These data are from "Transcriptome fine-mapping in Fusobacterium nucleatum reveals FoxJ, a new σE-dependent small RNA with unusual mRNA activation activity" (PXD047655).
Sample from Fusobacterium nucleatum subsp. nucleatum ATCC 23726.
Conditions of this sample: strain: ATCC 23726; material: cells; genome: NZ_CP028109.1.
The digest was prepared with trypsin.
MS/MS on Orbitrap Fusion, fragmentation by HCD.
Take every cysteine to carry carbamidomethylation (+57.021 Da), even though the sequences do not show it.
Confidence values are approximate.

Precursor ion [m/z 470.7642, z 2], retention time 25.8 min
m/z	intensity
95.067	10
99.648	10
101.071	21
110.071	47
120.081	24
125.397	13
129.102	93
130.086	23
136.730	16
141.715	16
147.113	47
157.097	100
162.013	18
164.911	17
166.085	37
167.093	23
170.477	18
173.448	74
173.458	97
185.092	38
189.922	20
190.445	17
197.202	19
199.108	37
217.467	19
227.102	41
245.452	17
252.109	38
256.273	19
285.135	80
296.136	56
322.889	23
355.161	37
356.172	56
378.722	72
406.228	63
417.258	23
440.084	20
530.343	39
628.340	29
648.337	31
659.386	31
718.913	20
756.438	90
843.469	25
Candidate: PSPEINRK - 0.99
Mods: none
Precursor mass error: +0.1 ppm
Matched intensity: 35%
Protein: M18 family aminopeptidase (HMPREF0397_1392, D5RDV7)
Residues the ladder does not order: N6-R7
Peaks accounted for: 157.097 is a_2 | 129.102 is y_1-H2O | 756.438 is y_6 | 378.722 is y_6²⁺ | 147.113 is y_1 | 530.343 is y_4 | 185.092 is b_2 | 659.386 is y_5 | 843.469 is y_7 | 417.258 is y_3 | 130.086 is y_1-NH3